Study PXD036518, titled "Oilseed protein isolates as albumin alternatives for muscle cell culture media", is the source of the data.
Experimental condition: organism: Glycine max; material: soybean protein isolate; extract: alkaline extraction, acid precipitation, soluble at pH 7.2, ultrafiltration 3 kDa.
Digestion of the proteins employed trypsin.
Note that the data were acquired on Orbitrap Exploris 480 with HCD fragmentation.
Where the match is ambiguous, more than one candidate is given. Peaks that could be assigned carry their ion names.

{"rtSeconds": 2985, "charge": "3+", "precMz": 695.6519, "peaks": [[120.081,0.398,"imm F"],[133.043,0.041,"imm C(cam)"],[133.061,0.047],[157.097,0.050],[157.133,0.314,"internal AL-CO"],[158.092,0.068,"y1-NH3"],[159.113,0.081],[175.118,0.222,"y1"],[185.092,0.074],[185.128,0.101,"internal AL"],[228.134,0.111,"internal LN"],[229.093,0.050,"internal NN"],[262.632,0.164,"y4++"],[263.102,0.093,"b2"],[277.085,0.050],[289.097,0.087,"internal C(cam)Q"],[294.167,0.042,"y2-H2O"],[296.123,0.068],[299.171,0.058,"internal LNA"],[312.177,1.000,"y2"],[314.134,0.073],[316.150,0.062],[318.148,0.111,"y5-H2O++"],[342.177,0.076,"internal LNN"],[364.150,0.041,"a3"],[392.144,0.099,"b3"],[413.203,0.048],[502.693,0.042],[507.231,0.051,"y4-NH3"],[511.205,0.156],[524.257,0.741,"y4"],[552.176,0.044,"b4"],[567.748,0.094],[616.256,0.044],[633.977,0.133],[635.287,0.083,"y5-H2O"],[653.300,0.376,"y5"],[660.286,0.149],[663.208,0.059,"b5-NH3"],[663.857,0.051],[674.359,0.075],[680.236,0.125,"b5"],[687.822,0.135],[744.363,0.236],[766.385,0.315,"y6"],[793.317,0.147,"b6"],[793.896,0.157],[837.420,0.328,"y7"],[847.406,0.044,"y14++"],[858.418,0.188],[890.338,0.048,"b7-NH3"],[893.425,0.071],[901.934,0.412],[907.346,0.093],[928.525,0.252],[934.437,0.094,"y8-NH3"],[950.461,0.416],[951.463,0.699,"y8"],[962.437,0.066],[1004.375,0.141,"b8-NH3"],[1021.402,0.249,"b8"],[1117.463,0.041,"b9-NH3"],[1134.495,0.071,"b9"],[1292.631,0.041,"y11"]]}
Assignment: FN(deam)EC(cam)QLNNLNALEPDHR
P(correct): 98%
Molecular formula: C87H133N27O31S
Calculated mass: 2083.9382 Da
Precursor error: -2.1 ppm
Backbone bonds with an ion: 13 of 16
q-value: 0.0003
Measured neutral mass: 2083.934 Da
Stretches of unproven order: F1-N2, P14-D15